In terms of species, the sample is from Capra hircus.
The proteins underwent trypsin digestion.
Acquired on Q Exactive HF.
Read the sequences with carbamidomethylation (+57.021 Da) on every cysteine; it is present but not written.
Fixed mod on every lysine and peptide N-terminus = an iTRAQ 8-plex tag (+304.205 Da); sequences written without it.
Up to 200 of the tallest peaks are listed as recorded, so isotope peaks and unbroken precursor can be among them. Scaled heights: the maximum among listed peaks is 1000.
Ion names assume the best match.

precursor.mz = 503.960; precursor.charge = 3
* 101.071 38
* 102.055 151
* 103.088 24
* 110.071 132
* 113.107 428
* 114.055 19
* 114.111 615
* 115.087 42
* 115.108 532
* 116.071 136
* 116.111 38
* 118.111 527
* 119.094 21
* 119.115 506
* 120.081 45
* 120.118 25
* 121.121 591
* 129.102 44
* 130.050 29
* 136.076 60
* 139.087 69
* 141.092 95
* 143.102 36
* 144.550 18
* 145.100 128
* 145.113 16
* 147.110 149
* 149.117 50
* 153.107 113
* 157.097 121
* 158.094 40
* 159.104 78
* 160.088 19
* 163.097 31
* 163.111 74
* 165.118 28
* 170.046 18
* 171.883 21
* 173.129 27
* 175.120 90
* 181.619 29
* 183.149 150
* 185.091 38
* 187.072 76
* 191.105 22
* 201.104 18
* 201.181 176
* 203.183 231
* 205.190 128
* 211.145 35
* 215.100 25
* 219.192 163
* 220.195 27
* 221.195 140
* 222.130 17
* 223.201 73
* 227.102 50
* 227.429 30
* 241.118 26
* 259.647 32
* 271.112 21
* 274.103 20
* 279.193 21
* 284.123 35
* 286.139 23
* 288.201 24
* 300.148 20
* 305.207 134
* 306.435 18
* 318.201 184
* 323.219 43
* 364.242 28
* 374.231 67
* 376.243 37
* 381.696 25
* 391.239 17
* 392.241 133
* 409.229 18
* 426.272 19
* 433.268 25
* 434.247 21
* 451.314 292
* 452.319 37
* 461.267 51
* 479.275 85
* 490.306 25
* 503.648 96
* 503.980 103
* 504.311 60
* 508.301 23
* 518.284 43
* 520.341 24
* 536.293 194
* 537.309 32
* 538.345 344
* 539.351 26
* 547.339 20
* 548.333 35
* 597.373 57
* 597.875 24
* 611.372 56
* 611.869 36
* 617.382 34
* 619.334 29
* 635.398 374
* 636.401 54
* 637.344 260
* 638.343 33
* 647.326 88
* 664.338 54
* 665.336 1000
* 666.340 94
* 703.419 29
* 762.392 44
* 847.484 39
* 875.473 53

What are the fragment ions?
- y1 +K, 451.314
- y2 +S, 538.345
- y3 +P, 635.398
- y3^2, 318.201
- b1 +S, 392.241
- b2 +S, 479.275
- b3 +G, 536.293
- b4 +E, 665.336
- b5 +P, 762.392
- b6 +L, 875.473
- y2-H2O, 520.341
- y3-H2O, 617.382
- b2-H2O, 461.267
- b3-H2O, 518.284
- b4-H2O, 647.326
- a1, 364.242
- a3, 508.301
- a4, 637.344
- internal-PS-CO, 157.097
- internal-PL-CO, 183.149
- internal-PS, 185.091
- internal-GE, 187.072
- internal-PL, 211.145
- internal-EP, 227.102
- internal-SGE, 274.103
- internal-GEP, 284.123
- E immonium, 102.055
- whole tag, 305.207
- tag reporter, 113.107
- tag reporter, 114.111
- tag reporter, 115.108
- tag reporter, 116.111
- tag reporter, 118.111
- tag reporter, 119.115
- tag reporter, 120.118
- tag reporter, 121.121
- y1 M+1, 452.319
- y2 M+1, 539.351
- y3 M+1, 636.401
- a4 M+1, 638.343
- b4 M+1, 666.340

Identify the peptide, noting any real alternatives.
SSGEPLPSK [99%]

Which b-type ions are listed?
b1, b2, b3, b4, b5 and b6.

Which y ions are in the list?
y1, y2 and y3.

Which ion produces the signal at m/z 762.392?
The identity of the m/z 762.392 peak is b5: the first 5 residues (SSGEP), charge 1+.

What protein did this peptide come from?
SH3 and PX domain-containing protein 2B (A0A8C2RWK7), residues 427 to 435 (shared; other genes: 2).